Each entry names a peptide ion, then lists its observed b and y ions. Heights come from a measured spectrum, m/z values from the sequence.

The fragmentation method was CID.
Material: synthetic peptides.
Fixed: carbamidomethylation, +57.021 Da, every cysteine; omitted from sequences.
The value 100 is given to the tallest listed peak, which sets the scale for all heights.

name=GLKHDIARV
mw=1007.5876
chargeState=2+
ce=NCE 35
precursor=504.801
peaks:
171.113[1] = b2
274.187[2] = y2
276.150[1] = b5(2+)
287.171[1] = y5(2+)
299.208[5] = b3
332.692[1] = b6(2+)
345.224[6] = y3
355.701[48] = y6(2+)
419.748[33] = y7(2+)
436.267[3] = b4
446.262[26] = b8(2+)
458.309[21] = y4
476.290[2] = y8(2+)
551.294[11] = b5
573.336[36] = y5
664.378[3] = b6
710.394[100] = y6
735.415[2] = b7
838.489[3] = y7
891.516[1] = b8
951.573[1] = y8

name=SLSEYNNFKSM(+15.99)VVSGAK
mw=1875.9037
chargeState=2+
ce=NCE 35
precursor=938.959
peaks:
275.171[5] = y3
288.155[2] = b3
362.203[42] = y4
417.198[5] = b4
461.272[24] = y5
535.289[8] = y10(2+)
542.259[5] = b9(2+)
560.340[14] = y6
580.261[8] = b5
592.311[6] = y11(2+)
649.332[35] = y12(2+)
659.293[10] = b11(2+)
694.304[6] = b6
707.376[16] = y7
730.864[55] = y13(2+)
758.361[13] = b13(2+)
794.408[59] = y8
795.385[54] = y14(2+)
808.347[12] = b7
830.388[22] = b15(2+)
865.906[89] = b16(2+)
895.443[24] = y16(2+)
922.503[100] = y9
955.416[20] = b8
1069.571[26] = y10
1083.510[7] = b9
1170.543[11] = b10
1183.614[27] = y11
1297.657[34] = y12
1317.578[9] = b11
1416.646[12] = b12
1460.720[11] = y13
1515.715[18] = b13
1589.763[1] = y14
1602.747[7] = b14
1659.768[4] = b15
1676.795[3] = y15
1730.805[4] = b16
1789.879[1] = y16

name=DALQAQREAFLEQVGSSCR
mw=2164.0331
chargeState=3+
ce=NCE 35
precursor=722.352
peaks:
255.110[1] = y4(2+)
283.621[1] = y5(2+)
300.155[1] = b3
333.155[1] = y6(2+)
335.150[3] = y2
392.209[1] = b7(2+)
397.185[1] = y7(2+)
422.182[9] = y3
428.214[1] = b4
456.730[1] = b8(2+)
461.706[2] = y8(2+)
492.249[2] = b9(2+)
499.251[1] = b5
509.214[21] = y4
518.248[2] = y9(2+)
566.235[65] = y5
591.782[1] = y10(2+)
622.325[13] = b11(2+)
627.301[2] = y11(2+)
627.310[2] = b6
665.304[12] = y6
686.846[22] = b12(2+)
691.822[2] = y12(2+)
750.876[21] = b13(2+)
783.411[1] = b7
793.362[7] = y7
800.410[100] = b14(2+)
833.902[1] = y14(2+)
869.420[2] = y15(2+)
872.437[17] = b16(2+)
912.453[2] = b8
915.953[7] = b17(2+)
922.405[6] = y8
933.450[1] = y16(2+)
983.490[5] = b9
989.992[1] = y17(2+)
995.968[6] = b18(2+)
1025.510[1] = y18(2+)
1035.489[2] = y9
1130.559[5] = b10
1182.557[1] = y10
1243.643[5] = b11
1253.594[1] = y11
1372.686[2] = b12
1382.637[1] = y12
1500.744[1] = b13
1737.834[1] = y15

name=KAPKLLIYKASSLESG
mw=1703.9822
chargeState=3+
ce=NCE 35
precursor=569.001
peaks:
163.071[3] = y2
200.139[1] = b2
213.147[1] = b4(2+)
269.689[1] = b5(2+)
292.114[2] = y3
297.192[1] = b3
326.231[2] = b6(2+)
382.773[5] = b7(2+)
405.198[1] = y4
425.287[2] = b4
464.305[2] = b8(2+)
492.230[2] = y5
528.352[3] = b9(2+)
538.371[44] = b5
579.262[1] = y6
584.316[1] = y11(2+)
607.387[6] = b11(2+)
640.858[1] = y12(2+)
650.299[4] = y7
650.903[4] = b12(2+)
651.455[6] = b6
707.445[21] = b13(2+)
753.432[9] = y14(2+)
764.539[13] = b7
771.966[100] = b14(2+)
778.394[2] = y8
788.951[12] = y15(2+)
815.482[2] = b15(2+)
927.603[3] = b8
941.457[3] = y9
1054.542[1] = y10
1055.698[1] = b9
1126.735[1] = b10
1167.626[1] = y11
1213.767[1] = b11
1280.710[1] = y12
1300.799[1] = b12

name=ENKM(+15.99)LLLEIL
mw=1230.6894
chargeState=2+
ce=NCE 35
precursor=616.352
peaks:
244.093[2] = b2
245.186[25] = y2
372.188[3] = b3
373.199[1] = b6(2+)
374.229[24] = y3
429.741[2] = b7(2+)
487.313[22] = y4
494.263[31] = b8(2+)
494.809[8] = y8(2+)
519.223[9] = b4
550.805[100] = b9(2+)
551.831[3] = y9(2+)
600.397[9] = y5
632.307[4] = b5
713.481[3] = y6
745.391[17] = b6
858.475[38] = b7
860.516[2] = y7
987.518[35] = b8
988.611[13] = y8
1100.602[3] = b9
1102.654[1] = y9

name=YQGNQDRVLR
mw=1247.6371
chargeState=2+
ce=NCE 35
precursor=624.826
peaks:
175.119[2] = y1
288.203[8] = y2
292.129[14] = b2
329.703[1] = y5(2+)
349.151[3] = b3
387.271[32] = y3
393.733[4] = y6(2+)
450.754[2] = y7(2+)
463.194[4] = b4
479.265[17] = y8(2+)
481.228[1] = b8(2+)
537.770[2] = b9(2+)
543.294[100] = y9(2+)
543.373[100] = y4
591.252[4] = b5
658.399[1] = y5
706.279[37] = b6
786.458[1] = y6
862.380[11] = b7
900.501[1] = y7
957.522[5] = y8
961.449[8] = b8
1074.533[57] = b9

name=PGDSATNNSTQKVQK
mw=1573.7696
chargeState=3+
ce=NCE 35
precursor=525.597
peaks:
155.081[3] = b2
270.108[18] = b3
275.171[5] = y2
315.700[1] = y5(2+)
357.140[8] = b4
366.224[6] = y6(2+)
374.240[8] = y3
409.740[34] = y7(2+)
428.178[9] = b5
466.762[16] = y8(2+)
502.335[16] = y4
529.225[1] = b6
574.307[24] = y10(2+)
609.826[25] = y11(2+)
630.393[10] = y5
643.268[9] = b7
650.810[6] = b13(2+)
653.341[35] = y12(2+)
714.839[15] = b14(2+)
731.441[28] = y6
739.366[100] = y14(2+)
757.311[3] = b8
818.473[10] = y7
844.343[1] = b9
932.516[5] = y8
945.391[1] = b10
1046.559[1] = y9
1073.449[1] = b11
1147.607[1] = y10
1201.544[1] = b12
1300.613[1] = b13